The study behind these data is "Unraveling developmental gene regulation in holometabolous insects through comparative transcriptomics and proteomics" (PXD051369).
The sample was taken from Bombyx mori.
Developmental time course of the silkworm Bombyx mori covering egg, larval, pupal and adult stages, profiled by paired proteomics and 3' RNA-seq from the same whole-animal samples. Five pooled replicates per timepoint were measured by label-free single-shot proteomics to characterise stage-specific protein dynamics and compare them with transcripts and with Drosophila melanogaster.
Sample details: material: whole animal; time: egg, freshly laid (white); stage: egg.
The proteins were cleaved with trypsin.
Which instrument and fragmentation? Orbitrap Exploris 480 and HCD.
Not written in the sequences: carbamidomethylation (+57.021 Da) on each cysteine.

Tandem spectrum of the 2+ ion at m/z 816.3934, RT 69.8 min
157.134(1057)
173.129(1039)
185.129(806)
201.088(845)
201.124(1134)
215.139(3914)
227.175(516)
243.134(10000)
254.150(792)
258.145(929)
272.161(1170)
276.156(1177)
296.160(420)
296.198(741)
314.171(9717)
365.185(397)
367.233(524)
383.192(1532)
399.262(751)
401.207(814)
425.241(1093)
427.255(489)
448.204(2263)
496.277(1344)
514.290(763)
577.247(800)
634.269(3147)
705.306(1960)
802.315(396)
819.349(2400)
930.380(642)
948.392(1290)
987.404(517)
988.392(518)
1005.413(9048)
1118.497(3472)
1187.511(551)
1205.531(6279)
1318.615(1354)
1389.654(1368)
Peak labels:
- y2 +EK, 276.156
- y4 +GD, 448.204
- y5 +E, 577.247
- y6 +G, 634.269
- y7 +A, 705.306
- y8 +N, 819.349
- y9 +E, 948.392
- y10 +G, 1005.413
- y11 +L, 1118.497
- y12 +S, 1205.531
- y13 +L, 1318.615
- y14 +A, 1389.654
- b2 +LE, 243.134
- b3 +A, 314.171
- b4 +L, 427.255
- b5 +S, 514.290
- y2-H2O, 258.145
- y8-NH3, 802.315
- y9-H2O, 930.380
- y10-H2O, 987.404
- y10-NH3, 988.392
- y12-H2O, 1187.511
- b3-H2O, 296.160
- b5-H2O, 496.277
- a2, 215.139
- a4, 399.262
- AL-CO internal, 157.134
- LS-CO internal, 173.129
- AL internal, 185.129
- EA internal, 201.088
- LS internal, 201.124
- ALS-H2O internal, 254.150
- ALS internal, 272.161
- EALS internal, 401.207
Likeliest peptide: LEALSLGENAGEGDEK (99%)
PTMs: none; Molecular formula: C67H110N18O29; Calculated monoisotopic mass: 1630.7686 Da; Precursor mass error: +2.2 ppm; Bonds covered: 12 of 15